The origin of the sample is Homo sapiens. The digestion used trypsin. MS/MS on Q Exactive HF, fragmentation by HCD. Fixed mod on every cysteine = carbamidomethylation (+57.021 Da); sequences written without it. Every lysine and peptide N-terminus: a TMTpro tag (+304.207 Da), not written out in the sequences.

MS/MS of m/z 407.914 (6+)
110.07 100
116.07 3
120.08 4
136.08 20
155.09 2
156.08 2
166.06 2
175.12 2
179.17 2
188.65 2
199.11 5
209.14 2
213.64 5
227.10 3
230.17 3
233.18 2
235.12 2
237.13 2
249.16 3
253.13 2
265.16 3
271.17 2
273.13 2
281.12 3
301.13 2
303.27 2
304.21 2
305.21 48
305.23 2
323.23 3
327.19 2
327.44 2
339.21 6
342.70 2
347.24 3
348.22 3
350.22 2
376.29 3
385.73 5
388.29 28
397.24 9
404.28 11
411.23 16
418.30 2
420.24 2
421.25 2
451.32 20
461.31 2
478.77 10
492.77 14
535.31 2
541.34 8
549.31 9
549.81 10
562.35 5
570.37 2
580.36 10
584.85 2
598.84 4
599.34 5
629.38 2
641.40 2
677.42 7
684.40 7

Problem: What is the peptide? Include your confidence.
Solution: VHE(me)HYLVHKPEK
ID confidence: highly likely

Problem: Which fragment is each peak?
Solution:
mz,ion
451.32,y1+
580.36,y2+
677.42,y3+
339.21,y3++
404.28,b1+
541.34,b2+
271.17,b2++
684.40,b3+
342.70,b3++
411.23,b4++
492.77,b5++
549.31,b6++
598.84,b7++
562.35,y2-H2O+
376.29,a1+
199.11,int PE-CO
209.14,int VH-CO
227.10,int PE
237.13,int VH
253.13,int HE(me)-CO
273.13,int HY-CO
281.12,int HE(me)
301.13,int HY
350.22,int LVH
570.37,int HK
110.07,immonium H
136.08,immonium Y
305.21,intact tag
549.81,b6++ M+1
599.34,b7++ M+1